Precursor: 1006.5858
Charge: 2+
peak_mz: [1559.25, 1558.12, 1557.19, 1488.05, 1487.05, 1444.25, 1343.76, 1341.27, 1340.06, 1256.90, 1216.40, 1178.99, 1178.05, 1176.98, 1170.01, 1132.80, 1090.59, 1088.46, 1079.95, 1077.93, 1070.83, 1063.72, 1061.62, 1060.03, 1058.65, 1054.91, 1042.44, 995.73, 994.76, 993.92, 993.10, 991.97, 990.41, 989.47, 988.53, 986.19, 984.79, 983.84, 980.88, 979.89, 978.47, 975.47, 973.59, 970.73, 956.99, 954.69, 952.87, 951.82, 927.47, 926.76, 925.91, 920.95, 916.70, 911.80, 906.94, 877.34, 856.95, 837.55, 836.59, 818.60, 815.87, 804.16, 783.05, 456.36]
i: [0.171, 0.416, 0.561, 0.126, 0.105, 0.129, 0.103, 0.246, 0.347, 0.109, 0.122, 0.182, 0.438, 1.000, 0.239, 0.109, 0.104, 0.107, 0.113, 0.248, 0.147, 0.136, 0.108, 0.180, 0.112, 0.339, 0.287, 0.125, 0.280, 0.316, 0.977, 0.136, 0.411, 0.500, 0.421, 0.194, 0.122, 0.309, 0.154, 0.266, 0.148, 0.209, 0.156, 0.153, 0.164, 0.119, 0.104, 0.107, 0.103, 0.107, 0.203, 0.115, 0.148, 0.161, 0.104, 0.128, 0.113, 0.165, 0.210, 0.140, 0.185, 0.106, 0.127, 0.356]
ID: LVSLLM[+15.9949]YPSPNVLIPALR, 0.90
Error: +1.5 ppm
Intensity explained: 35%
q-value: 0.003
Measured neutral mass: 2011.157 Da
Marked peaks: y4 456.36, b7-H2O 818.60, b7 836.59, y9 993.10, y9 isotope 993.92, y10 1079.95, y11 1176.98, y11 isotope 1178.05, y12 1340.06, y13 1487.05, b14 1557.19, b14 isotope 1558.12

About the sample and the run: Source organism: Selaginella moellendorffii. Conditions of this sample: run type: fraction series; material: green tissue; extract: native protein extract, size exclusion chromatography; fraction: SEC fraction 12. Proteins were cut into peptides with trypsin. The instrument in this experiment was Orbitrap Fusion Lumos. Low-resolution MS/MS; allow 0.5 m/z on fragment masses.